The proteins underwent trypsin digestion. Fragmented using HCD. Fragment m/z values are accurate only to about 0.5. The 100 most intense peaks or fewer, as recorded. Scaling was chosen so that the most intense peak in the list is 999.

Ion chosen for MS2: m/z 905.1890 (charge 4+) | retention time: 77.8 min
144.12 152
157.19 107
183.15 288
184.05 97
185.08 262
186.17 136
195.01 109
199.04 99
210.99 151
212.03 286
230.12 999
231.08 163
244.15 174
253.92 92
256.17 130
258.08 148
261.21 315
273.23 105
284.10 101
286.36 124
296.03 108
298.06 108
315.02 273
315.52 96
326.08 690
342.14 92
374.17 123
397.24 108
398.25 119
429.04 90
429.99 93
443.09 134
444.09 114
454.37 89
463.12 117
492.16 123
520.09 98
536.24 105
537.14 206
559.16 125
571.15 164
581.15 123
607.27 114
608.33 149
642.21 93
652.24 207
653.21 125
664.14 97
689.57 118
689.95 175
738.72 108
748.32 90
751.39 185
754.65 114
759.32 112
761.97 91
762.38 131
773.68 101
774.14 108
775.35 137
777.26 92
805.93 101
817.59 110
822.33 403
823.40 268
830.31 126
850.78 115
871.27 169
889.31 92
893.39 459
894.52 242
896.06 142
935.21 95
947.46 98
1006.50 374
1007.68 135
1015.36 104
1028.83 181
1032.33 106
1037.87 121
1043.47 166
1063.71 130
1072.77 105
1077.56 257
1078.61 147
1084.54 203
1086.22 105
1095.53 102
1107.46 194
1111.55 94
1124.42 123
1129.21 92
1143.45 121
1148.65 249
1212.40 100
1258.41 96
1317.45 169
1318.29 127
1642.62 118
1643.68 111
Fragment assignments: y2 +NK at 261.21; y3 +I at 374.17; y4 +Y at 537.14; y5 +D at 652.24; y6 +V at 751.39; y7 +A at 822.33; y8 +A at 893.39; y9 +L at 1006.50; y10 +A at 1077.56; y11 +A at 1148.65; b2 +(cam)-SI at 258.08; b10 at 1084.54; b20++ at 1107.46; b7-H2O at 775.35; a2 at 230.12; y7 M+1 at 823.40; y8 M+1 at 894.52; y9 M+1 at 1007.68; y10 M+1 at 1078.61
Match: (cam)-SIPLDPIAGYKEPAC(cam)DDPDTEQAALAAVDYINK (confidence 25%); else SIPLD(cam)PIAGYKEPAC(cam)DDPDTEQAALAAVDYINK (confidence 10%)
Measured neutral mass: 3616.727 Da